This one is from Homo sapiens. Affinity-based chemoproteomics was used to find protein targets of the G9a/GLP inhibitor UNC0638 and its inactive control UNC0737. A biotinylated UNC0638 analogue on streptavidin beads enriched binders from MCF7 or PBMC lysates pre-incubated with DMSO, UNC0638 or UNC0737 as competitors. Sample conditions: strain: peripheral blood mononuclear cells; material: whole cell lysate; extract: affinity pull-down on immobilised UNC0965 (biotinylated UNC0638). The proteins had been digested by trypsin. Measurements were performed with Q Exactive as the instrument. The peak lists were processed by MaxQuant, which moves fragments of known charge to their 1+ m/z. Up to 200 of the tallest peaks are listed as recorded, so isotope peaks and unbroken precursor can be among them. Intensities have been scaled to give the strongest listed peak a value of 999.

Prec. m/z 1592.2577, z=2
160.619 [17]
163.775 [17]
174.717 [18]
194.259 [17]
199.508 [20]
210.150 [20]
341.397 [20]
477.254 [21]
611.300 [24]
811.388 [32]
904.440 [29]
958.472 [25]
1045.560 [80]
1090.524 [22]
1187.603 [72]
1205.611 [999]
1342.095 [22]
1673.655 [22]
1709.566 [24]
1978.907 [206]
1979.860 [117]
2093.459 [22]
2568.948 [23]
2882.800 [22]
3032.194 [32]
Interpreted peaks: 1187.60 [y10-18]; 1205.61 [y10]; 1978.91 [b17]
Candidates, best first:
1. MDVC[+57.0215]QKVDLLGASRC[+57.0215]NMLSHSLTTYQR (0.60)